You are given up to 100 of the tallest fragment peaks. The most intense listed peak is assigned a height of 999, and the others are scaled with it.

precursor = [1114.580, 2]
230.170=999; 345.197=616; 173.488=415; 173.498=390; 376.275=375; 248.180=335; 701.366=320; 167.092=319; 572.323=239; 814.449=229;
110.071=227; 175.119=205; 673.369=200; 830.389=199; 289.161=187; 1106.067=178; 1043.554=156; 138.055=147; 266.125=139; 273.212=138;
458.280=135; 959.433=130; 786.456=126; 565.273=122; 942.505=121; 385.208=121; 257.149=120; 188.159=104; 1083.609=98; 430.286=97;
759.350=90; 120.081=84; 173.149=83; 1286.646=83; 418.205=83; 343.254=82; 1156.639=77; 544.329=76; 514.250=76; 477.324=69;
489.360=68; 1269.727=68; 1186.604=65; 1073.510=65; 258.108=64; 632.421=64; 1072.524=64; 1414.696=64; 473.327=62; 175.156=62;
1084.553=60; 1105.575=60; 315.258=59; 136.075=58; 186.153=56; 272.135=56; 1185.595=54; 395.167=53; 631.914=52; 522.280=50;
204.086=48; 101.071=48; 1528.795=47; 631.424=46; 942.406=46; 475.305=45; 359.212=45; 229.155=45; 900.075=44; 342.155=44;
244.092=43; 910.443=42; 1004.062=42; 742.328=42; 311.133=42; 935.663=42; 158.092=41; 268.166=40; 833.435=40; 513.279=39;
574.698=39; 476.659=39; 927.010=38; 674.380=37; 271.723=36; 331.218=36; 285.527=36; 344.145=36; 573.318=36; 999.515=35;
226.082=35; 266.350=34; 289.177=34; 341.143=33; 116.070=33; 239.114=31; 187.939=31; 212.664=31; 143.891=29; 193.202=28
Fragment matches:
175.12  y1 +R
289.16  y2 +N
418.21  y3 +E
565.27  y4 +F
759.35  y5 +H[Carbamidomethyl]
830.39  y6 +A
959.43  y7 +E
1072.52  y8 +I
1185.60  y9 +L
1286.65  y10 +T
1414.70  y11 +Q
345.20  b1 +[TMT6plex]-D
458.28  b2 +L
572.32  b3 +N
701.37  b4 +E
814.45  b5 +L
942.51  b6 +Q
1043.55  b7 +T
1156.64  b8 +L
1269.73  b9 +I
158.09  y1-NH3
272.14  y2-NH3
742.33  y5-NH3
942.41  y7-NH3
430.29  a2
544.33  a3
673.37  a4
786.46  a5
1105.58  p-H2O^2+
1106.07  p-NH3^2+
395.17  EAH[Carbamidomethyl] internal
101.07  Imm-Q
110.07  Imm-H
120.08  Imm-F
230.17  whole tag
1186.60  y9 isotope
Possible sequences: {"[TMT6plex]-DLNELQTLIEAH[Carbamidomethyl]FENR": "very likely"}
Monoisotopic mass: 2227.1436 Da; Cleavages seen: 15 of 15; Residues whose order the peaks leave open: none

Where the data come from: Sampled organism(s): Sus scrofa domesticus. Sample conditions: strain: Large White; material: myocardial tissue. Enzyme: trypsin. Run on Orbitrap Fusion, fragmented with HCD.